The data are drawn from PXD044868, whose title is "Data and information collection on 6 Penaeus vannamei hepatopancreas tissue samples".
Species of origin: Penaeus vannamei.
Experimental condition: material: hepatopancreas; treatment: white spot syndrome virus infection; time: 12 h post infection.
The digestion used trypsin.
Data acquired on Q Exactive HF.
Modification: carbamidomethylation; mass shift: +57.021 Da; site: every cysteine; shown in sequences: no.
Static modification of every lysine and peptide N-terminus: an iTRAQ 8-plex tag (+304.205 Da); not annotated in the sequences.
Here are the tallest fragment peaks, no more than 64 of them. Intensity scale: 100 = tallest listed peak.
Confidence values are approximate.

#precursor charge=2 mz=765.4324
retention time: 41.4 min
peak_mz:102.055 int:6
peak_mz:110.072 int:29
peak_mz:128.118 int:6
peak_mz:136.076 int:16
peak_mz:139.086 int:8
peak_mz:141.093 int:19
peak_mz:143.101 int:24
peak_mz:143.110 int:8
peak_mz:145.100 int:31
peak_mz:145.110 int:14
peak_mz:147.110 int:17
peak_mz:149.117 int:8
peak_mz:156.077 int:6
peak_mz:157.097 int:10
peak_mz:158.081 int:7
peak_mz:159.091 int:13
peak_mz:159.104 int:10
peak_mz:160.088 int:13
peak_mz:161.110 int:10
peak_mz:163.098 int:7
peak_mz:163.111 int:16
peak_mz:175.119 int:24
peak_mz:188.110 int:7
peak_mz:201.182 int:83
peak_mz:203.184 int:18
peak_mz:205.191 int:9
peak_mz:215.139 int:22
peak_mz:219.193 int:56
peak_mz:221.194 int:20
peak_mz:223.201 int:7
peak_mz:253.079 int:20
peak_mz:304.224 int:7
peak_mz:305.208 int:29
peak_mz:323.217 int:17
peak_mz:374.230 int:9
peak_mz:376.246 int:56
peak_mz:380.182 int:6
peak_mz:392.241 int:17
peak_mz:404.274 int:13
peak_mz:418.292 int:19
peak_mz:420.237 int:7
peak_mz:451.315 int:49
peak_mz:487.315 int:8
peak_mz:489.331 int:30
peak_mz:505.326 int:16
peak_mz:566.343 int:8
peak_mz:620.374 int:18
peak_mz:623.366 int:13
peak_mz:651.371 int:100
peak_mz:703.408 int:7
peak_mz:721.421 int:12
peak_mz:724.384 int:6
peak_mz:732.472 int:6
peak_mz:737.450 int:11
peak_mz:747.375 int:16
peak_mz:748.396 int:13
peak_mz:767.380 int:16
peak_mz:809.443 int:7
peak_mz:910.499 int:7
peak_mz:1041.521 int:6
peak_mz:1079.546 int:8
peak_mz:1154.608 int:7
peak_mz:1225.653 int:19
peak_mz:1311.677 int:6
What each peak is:
- y1 +K, 451.315
- y2 +D, 566.343
- y3 +G, 623.366
- y4 +W, 809.443
- y5 +T, 910.499
- y6 +M, 1041.521
- y7 +L, 1154.608
- b1 +A, 376.246
- b2 +L, 489.331
- b3 +M, 620.374
- b4 +T, 721.421
- b7 +WGD, 1079.546
- b4-H2O, 703.408
- immonium W, 159.091
Best candidate: ALMTWGDK
Match confidence: near certain, 99%
Modified residues: only the fixed ones; Precursor error: -2.0 ppm; Intensity explained: 22%; Cleavages seen: 7 of 7; From protein: Myosin regulatory light chain 2 (C7M84_013542, B7SNI3); Protein positions: 127-134; Taxon: Penaeus vannamei; Precursor neutral mass: 1528.850 Da; Peptide ends: one end was not made by the enzyme; Stretches of unproven order: none